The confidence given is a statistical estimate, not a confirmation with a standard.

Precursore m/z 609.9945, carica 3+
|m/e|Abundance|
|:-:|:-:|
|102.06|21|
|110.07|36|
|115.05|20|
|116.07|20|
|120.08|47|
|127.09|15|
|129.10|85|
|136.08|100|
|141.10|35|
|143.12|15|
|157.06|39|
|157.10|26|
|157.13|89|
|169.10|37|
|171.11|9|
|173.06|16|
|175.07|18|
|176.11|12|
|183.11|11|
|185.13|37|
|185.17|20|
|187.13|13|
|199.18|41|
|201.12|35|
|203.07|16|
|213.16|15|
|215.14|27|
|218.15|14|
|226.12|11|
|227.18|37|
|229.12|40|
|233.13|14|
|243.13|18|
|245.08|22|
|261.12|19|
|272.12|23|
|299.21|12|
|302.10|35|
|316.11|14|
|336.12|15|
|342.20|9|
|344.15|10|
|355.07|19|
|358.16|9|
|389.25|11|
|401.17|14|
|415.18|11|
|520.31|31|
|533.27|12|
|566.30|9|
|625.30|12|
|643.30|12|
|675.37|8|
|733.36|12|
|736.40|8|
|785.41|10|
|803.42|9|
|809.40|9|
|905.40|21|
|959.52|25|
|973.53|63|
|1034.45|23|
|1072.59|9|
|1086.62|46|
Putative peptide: VGDEVEIIGLQE[Methyl]E[Methyl]NKK (strong, 85%); or something unlisted (very weak, 15%)
Mods: methylation on E12 and methylation on E13; Backbone bonds with an ion: 8 of 15; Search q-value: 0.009; From protein: Elongation factor Tu (tuf, P33166); Measured neutral mass: 1826.962 Da; Stretches of unproven order: V1-G2, V5-I7, G9-L10, N14-K16
Fragment assignments:
m/z 102.06: E immonium
m/z 129.10: a2+
m/z 157.10: b2+
m/z 272.12: b3+
m/z 389.25: y3+
m/z 401.17: b4+
m/z 675.37: y5+
m/z 803.42: y6+
m/z 973.53: y8+
m/z 1086.62: y9+

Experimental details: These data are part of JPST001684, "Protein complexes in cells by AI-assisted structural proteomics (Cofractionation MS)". Source species: Bacillus subtilis subsp. subtilis str. 168. Protease used: trypsin. The mass spectrometer was Q Exactive.